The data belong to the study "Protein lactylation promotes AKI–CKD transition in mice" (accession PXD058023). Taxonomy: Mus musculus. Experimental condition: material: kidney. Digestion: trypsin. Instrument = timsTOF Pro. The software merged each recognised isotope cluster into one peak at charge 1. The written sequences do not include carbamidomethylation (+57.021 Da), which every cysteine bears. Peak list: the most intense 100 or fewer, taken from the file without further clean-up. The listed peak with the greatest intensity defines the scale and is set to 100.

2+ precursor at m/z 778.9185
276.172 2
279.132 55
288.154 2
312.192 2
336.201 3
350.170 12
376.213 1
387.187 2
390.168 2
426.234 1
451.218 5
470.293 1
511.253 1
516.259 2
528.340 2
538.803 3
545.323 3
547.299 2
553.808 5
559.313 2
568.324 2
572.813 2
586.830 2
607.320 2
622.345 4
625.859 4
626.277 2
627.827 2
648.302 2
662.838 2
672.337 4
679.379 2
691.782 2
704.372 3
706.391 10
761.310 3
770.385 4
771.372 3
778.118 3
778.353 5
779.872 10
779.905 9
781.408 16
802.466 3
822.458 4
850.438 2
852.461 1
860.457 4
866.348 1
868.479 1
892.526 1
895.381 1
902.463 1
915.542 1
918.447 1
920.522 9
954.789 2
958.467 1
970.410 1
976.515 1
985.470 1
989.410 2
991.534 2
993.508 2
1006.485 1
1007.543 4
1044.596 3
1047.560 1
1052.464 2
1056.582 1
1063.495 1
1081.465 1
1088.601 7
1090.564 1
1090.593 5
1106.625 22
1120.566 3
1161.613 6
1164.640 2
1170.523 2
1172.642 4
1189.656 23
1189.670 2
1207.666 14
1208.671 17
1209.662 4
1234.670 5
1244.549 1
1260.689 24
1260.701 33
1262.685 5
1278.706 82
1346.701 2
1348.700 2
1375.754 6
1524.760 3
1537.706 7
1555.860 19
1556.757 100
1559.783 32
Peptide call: VLQEHVK(+86.04)SVTAPY
Chance of being right: 90%
Other candidates: none
Modifications: hydroxyisobutyrylation on K7
Molecular formula: C71H113N17O22
Precursor error: -1.4 ppm
Species: Mus musculus
Cleavage: one end was not made by the enzyme
Order taken from the database: V1-H5
Ion assignments:
279.132 y2
288.154 int SVT
350.170 y3
426.234 y7^2
451.218 y4
553.808 b9^2
607.320 b5
679.379 b12-H2O^2
706.391 b6
892.526 a7
920.522 b7
1007.543 b8
1088.601 b9-H2O
1106.625 b9
1189.656 b10-H2O
1207.666 b10
1208.671 b10 iso1
1260.689 b11-H2O
1278.706 b11
1375.754 b12